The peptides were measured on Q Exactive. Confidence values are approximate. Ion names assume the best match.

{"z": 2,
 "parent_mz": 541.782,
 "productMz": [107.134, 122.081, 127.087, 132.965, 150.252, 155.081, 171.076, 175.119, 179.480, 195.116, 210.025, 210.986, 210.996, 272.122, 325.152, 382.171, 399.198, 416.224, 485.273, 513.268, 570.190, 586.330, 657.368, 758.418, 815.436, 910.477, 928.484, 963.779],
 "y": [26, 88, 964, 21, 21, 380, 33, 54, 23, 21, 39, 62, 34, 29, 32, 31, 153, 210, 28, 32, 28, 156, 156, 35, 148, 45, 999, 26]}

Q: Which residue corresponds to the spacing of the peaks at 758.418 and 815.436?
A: Taking the difference yields 57.018, in agreement with glycine (G), residue mass 57.021.

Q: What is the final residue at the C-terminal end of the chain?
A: Arginine (R).

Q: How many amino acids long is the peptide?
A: A total of 12 residues.

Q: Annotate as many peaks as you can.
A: 127.087 = a(2) | 155.081 = b(2) | 171.076 = int(P[Oxidation]G) | 175.119 = y(1) | 272.122 = int(P[Oxidation]GT) | 325.152 = b(4) | 399.198 = y(4)-NH3 | 416.224 = y(4) | 513.268 = y(11)²⁺ | 586.330 = y(6) | 657.368 = y(7) | 758.418 = y(8) | 815.436 = y(9) | 910.477 = y(10)-H2O | 928.484 = y(10)

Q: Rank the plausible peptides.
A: GPP[Oxidation]GTAGIP[Oxidation]GAR
Conf.: firm
Also possible: nothing close

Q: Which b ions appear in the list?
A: b2 and b4.

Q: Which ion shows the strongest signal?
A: That peak, m/z 928.484, is y(10): the last 10 residues (PGTAGIPGAR), charge 1+.

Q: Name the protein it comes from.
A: Collagen alpha-1(III) chain (Col3a1, P08121), residues 683 to 694.